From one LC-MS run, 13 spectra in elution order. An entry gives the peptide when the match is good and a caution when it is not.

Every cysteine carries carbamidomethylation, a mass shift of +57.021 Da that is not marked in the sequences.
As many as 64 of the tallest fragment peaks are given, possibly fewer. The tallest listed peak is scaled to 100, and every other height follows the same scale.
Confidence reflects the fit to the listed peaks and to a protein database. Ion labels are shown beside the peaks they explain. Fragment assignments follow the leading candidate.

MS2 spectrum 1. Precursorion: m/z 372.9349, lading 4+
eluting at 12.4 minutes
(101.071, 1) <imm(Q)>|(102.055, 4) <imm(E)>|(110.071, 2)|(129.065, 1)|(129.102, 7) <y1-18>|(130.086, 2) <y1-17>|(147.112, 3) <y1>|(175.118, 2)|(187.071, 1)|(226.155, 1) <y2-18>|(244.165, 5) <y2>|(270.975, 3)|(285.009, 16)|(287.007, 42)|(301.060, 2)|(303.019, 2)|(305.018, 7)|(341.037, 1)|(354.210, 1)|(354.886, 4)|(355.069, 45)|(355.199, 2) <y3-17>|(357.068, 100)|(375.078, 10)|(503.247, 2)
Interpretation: KSEKAEGEEEQPK (60%)

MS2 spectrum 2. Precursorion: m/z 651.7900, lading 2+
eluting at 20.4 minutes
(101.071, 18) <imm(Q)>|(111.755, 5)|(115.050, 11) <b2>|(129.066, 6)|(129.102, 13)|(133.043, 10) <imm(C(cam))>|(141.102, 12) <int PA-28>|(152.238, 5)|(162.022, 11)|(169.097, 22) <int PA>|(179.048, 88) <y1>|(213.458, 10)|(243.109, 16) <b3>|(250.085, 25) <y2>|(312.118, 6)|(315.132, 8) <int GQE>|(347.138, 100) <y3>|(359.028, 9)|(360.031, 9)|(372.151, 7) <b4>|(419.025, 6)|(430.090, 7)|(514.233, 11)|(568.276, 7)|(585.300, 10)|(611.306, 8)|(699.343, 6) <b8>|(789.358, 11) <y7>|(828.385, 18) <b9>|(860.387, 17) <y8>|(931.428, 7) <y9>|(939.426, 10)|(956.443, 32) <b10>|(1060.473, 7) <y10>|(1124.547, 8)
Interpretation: GGQEAAKGEQPAC (99%)

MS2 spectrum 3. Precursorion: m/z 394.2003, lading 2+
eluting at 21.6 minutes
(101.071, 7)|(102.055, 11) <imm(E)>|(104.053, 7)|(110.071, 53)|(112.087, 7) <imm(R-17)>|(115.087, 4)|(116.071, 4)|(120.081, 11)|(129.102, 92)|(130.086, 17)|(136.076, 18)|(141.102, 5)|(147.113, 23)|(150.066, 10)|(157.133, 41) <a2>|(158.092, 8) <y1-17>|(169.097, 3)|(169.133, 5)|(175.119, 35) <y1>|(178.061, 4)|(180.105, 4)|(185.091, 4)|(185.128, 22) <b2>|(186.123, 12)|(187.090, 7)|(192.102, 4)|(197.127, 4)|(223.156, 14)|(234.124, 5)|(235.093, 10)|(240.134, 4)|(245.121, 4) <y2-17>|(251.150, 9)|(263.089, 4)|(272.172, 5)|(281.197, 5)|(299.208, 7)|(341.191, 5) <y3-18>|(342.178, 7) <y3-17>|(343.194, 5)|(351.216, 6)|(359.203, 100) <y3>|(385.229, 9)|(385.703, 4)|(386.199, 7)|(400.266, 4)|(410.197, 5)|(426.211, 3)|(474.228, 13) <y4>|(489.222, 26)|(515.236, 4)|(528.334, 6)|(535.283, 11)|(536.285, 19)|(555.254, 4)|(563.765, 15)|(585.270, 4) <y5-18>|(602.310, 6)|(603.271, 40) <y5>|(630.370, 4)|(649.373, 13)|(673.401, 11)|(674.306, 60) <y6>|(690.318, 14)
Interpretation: IAEDPSR (99%)

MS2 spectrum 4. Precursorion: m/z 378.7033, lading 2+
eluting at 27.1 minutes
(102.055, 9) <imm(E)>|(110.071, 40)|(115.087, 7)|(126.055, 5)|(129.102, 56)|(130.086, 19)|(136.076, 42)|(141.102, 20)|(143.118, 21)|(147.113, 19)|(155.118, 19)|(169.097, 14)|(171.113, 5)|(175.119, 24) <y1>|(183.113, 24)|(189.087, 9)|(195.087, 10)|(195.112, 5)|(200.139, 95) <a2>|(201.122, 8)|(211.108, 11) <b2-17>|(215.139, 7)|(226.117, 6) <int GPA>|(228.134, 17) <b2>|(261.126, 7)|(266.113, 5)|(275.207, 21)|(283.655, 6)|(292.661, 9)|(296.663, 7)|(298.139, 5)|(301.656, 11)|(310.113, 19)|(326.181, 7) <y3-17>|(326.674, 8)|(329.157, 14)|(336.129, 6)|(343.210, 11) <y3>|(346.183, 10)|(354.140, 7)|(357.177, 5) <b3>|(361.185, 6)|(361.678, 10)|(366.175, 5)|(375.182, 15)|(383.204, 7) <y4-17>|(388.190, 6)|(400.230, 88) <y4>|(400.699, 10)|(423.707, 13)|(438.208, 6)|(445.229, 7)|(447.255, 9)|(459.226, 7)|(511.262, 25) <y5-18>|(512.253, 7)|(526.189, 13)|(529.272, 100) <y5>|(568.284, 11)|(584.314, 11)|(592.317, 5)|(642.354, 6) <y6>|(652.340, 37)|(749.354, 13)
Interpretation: NLEGPAR (95%)

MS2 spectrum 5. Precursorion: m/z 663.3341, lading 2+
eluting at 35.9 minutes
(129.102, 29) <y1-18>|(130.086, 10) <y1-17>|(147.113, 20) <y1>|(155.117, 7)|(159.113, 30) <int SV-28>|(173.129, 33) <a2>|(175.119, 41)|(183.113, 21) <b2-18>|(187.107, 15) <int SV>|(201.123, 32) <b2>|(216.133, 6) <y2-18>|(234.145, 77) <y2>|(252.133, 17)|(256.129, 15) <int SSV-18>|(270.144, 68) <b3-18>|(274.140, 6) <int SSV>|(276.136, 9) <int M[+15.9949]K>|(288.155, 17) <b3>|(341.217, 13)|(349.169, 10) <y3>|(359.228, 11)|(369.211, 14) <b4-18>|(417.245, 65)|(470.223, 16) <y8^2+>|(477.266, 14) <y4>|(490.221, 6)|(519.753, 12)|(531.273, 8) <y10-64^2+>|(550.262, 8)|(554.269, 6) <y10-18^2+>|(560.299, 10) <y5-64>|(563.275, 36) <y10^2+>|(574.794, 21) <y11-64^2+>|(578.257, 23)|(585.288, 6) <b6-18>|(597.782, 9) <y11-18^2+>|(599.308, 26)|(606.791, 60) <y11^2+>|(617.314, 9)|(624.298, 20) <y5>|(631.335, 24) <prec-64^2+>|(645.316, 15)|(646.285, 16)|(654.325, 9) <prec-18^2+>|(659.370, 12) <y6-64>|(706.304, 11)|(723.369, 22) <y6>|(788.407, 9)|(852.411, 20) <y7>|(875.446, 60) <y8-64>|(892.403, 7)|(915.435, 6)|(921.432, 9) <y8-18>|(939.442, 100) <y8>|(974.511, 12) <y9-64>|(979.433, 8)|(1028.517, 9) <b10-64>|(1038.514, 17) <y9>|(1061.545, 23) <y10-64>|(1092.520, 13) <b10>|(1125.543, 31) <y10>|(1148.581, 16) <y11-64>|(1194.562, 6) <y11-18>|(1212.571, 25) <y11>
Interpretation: ISSVSEVM[+15.9949]KDSK (99%)

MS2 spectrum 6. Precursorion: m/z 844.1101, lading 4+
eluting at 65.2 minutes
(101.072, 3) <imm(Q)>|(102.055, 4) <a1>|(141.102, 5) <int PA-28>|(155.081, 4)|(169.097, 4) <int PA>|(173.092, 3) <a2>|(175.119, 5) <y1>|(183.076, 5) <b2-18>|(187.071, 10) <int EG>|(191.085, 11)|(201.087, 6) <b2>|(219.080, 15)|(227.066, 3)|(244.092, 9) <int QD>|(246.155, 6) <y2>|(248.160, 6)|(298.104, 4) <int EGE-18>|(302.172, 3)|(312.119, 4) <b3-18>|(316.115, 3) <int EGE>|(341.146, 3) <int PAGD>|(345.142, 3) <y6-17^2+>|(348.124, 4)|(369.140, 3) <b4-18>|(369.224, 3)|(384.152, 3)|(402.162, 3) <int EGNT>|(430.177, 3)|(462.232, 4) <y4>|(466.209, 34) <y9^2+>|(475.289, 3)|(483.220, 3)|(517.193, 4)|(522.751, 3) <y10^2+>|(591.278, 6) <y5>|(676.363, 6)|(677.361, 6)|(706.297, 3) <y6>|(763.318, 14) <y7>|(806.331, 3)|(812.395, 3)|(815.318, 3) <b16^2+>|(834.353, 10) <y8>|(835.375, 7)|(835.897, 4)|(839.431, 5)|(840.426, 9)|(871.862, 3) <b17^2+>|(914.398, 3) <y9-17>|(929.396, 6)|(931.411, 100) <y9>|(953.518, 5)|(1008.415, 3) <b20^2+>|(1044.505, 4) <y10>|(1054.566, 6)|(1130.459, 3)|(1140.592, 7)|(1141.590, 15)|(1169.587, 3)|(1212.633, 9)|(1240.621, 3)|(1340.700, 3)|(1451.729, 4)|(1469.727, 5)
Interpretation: EAEGEGNTGSDHQSTELDGTQDAIPAGDESEAR (90%)

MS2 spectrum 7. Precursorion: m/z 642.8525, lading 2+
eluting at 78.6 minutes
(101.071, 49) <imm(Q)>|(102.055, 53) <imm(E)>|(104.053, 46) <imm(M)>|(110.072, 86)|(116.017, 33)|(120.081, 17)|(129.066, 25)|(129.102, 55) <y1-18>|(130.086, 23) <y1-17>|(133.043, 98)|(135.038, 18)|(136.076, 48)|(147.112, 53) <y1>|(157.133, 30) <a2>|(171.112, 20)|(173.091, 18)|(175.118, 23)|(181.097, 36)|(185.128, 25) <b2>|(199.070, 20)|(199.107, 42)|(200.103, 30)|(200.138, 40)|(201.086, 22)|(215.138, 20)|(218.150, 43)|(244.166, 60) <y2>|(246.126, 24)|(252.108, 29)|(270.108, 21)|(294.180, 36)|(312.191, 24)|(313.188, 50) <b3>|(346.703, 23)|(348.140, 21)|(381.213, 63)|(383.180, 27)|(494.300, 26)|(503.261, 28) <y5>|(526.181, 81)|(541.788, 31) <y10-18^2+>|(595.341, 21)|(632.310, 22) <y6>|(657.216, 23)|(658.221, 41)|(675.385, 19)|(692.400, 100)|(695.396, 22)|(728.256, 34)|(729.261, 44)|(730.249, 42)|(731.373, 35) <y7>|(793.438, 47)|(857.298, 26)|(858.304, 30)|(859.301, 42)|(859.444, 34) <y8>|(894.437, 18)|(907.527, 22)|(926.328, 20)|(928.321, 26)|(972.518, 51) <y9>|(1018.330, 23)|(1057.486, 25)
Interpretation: LAQLQVEMGAPK (99%)
Another precursor seems to contribute: HNNCMAECLTPTIYAK (3+), giving 218.150 is y2, 252.108 is b2, 381.213 is y3, 494.300 is y4, 526.181 is b4, 595.341 is y5, 692.400 is y6, 728.256 is b6, 857.298 is b7

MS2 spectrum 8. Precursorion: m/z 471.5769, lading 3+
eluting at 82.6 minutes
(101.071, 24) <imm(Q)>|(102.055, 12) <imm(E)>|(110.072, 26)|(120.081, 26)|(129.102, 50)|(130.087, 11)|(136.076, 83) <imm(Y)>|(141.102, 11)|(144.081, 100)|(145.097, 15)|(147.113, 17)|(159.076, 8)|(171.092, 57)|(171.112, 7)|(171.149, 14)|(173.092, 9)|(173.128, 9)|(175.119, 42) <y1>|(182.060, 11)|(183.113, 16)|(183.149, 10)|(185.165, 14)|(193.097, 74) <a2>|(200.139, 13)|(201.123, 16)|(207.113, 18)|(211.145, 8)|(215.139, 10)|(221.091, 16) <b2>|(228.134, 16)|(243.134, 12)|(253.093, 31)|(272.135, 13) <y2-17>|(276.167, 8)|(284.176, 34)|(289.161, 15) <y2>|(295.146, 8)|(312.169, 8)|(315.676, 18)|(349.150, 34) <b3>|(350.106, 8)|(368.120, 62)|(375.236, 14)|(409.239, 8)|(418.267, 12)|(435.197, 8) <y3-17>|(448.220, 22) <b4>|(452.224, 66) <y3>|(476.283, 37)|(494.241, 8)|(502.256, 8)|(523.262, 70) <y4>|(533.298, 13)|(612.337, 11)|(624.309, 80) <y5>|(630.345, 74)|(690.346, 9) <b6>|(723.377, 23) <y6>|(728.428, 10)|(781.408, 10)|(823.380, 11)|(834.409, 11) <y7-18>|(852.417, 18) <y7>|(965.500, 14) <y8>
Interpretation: GYQVIEVTAYNR (99%)

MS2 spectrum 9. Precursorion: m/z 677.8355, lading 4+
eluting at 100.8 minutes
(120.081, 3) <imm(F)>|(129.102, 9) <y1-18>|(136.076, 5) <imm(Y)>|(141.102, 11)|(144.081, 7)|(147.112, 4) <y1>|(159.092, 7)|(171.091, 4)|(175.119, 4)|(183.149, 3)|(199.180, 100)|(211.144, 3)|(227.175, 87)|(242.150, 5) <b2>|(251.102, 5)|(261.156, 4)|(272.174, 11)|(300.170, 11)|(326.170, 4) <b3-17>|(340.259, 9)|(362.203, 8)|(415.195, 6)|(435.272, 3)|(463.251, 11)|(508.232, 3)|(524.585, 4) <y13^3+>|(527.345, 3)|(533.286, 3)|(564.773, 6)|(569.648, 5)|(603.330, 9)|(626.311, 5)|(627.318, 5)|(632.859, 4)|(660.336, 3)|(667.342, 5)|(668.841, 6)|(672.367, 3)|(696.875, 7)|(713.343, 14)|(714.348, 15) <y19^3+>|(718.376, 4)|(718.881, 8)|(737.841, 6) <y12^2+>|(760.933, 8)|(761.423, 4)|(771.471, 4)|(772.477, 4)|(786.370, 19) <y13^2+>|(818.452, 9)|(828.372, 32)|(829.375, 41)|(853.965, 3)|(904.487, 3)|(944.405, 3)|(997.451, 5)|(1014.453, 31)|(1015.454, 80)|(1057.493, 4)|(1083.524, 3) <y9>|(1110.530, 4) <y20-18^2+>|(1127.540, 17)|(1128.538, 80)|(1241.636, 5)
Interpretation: LQTQPPSLSGQPPMYSGTLDCFRK (90%)

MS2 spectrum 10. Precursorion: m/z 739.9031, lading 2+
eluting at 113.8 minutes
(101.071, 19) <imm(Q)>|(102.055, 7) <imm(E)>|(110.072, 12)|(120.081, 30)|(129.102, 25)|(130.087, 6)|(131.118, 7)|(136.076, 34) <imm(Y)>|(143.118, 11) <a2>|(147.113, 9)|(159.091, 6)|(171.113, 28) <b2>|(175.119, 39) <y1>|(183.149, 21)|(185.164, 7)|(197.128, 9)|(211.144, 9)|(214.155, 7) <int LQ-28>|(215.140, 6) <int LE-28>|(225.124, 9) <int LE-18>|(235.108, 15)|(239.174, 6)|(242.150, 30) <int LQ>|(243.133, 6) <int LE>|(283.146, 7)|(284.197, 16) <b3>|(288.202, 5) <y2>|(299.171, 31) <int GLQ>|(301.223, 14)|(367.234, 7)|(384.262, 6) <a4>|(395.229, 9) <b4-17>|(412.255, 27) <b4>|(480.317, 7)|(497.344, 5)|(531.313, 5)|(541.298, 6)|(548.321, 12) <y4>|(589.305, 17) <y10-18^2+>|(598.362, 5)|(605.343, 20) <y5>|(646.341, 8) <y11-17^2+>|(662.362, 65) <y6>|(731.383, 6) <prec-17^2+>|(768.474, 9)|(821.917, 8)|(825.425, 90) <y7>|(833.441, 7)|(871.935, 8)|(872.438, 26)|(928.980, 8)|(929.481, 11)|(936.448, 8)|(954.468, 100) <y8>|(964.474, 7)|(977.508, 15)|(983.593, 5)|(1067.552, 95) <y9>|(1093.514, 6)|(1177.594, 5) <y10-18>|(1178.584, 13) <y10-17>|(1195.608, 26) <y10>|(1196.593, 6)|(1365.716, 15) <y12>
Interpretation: IGLQLEYGGPYLR (99%)

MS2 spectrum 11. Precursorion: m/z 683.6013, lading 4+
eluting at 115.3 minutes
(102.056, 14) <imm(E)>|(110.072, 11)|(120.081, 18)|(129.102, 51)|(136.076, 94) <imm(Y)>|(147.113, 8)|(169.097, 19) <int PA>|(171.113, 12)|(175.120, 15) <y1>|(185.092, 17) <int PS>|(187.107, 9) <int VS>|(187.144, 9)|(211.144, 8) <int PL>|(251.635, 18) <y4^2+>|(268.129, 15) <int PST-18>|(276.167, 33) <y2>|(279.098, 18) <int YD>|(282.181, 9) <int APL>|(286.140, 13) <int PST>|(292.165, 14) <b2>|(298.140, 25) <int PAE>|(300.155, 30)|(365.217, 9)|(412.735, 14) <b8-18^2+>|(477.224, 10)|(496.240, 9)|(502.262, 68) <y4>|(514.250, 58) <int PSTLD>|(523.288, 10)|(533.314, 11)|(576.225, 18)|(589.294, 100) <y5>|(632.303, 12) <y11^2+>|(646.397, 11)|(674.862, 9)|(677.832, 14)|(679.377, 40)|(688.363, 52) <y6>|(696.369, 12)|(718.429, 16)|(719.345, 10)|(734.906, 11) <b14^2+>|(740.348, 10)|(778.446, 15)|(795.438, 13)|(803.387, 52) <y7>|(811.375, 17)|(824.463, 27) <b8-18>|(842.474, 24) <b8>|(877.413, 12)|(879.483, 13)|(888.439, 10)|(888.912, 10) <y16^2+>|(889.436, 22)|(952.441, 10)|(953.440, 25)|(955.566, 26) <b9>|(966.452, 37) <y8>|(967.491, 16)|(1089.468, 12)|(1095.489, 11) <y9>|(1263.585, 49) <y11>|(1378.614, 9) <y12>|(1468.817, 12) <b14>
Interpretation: YKPAPLATLPSTLDPAEYDVSPETR (99%)

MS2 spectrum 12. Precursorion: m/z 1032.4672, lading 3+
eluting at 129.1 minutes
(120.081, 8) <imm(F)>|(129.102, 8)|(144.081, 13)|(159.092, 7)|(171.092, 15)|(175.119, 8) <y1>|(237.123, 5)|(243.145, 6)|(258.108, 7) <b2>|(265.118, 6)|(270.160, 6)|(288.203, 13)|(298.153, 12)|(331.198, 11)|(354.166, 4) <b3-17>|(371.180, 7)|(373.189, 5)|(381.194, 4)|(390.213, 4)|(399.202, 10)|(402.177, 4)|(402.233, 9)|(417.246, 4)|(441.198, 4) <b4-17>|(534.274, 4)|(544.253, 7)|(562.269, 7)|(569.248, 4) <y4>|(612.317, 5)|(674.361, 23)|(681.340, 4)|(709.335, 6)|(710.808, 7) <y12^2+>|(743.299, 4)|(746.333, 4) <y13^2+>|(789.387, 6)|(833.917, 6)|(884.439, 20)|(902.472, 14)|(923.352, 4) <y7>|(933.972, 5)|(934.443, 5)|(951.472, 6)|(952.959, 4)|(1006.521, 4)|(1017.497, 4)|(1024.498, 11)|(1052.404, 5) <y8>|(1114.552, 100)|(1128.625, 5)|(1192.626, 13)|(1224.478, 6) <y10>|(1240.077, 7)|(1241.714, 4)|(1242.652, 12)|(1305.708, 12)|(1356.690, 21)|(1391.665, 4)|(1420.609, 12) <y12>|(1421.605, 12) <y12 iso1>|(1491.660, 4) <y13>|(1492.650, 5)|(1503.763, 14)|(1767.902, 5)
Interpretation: QELSCPLCLQLFDAPVTAECGHSFCR (90%)

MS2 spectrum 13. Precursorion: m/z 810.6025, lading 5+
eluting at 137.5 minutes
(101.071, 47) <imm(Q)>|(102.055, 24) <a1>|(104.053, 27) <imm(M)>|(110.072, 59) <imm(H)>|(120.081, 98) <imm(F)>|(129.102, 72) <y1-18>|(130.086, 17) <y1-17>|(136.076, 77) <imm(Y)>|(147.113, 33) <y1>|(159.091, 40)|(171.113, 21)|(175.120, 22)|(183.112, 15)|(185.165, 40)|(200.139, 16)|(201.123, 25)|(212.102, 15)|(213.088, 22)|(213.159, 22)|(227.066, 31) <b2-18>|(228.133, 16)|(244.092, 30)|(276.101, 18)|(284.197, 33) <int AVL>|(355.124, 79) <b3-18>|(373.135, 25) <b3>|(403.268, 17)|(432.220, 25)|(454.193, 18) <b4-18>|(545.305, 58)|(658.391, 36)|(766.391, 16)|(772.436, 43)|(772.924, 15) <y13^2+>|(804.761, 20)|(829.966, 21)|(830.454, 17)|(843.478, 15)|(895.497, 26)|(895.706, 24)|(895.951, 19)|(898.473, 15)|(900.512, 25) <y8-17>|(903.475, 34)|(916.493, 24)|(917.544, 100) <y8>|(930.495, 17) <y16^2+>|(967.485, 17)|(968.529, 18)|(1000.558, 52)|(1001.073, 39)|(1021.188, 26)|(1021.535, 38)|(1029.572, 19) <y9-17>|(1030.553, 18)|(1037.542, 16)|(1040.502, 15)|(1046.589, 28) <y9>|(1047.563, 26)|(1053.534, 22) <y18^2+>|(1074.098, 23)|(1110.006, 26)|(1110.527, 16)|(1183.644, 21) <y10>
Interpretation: EDQVM[+15.9949]QQNPPKFDKIEDMAMLTFLHEPAVLYNLK (45%); or EDQVMQQNPPKFDKIEDM[+15.9949]AMLTFLHEPAVLYNLK (10%)
Same sequence; the site is what is uncertain.

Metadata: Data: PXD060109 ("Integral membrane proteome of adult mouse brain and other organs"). Sample source (organism): Mus musculus. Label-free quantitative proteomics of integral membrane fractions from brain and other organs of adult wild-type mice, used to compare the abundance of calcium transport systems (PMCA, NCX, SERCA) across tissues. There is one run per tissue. Sample details: genotype: wild type; material: heart; extract: integral membrane fraction (carbonate-extracted); time: adult. Peptides were generated by digestion with trypsin.